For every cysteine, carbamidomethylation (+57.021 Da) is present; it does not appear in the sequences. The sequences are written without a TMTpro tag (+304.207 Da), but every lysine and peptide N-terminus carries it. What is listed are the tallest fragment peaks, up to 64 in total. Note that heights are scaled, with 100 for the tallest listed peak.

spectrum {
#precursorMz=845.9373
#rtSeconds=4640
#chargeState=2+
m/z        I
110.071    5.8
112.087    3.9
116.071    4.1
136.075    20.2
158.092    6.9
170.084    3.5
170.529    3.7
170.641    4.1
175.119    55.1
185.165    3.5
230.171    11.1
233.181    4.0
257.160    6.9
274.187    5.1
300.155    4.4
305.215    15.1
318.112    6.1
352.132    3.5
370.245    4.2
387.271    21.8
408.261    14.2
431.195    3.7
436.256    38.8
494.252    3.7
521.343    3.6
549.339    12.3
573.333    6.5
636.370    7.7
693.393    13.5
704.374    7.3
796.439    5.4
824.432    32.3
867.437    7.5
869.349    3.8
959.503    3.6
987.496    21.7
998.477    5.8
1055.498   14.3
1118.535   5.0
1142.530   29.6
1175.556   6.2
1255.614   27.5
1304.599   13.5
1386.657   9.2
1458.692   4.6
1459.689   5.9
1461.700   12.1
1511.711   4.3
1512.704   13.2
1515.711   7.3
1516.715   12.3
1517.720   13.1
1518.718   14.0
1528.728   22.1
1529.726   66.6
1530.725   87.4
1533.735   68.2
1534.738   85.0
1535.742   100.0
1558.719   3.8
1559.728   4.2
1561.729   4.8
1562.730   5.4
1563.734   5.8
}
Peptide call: MISGMYMGELVR (near certain)
Calculated mass: 1689.8577 Da
Precursor error: +1.4 ppm
Matched intensity: 42%
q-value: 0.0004
From protein: Hexokinase-2 (HK2, P52789)
Protein positions: 296-307
Order not fixed by the main ion series: none
Assignments: Imm-R-17 = 112.09, Imm-Y = 136.08, y1-17 = 158.09, y1 = 175.12, y2-17 = 257.16, y2 = 274.19, int GEL = 300.16, whole tag = 305.22, int MGE = 318.11, int GMY = 352.13, y3-17 = 370.25, y3 = 387.27, a1 = 408.26, int MGEL = 431.20, b1 = 436.26, a2 = 521.34, b2 = 549.34, y5 = 573.33, b3 = 636.37, b4 = 693.39, y6 = 704.37, a5 = 796.44, b5 = 824.43, y7 = 867.44, a6 = 959.50, b6 = 987.50, y8 = 998.48, y9 = 1055.50, b7 = 1118.54, y10 = 1142.53, b8 = 1175.56, y11 = 1255.61, b9 = 1304.60

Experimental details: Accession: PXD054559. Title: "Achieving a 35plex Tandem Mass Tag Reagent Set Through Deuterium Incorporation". Organism of origin: Homo sapiens. Conditions of this sample: material: cells. The proteins had been digested by trypsin. The fragmentation method was HCD.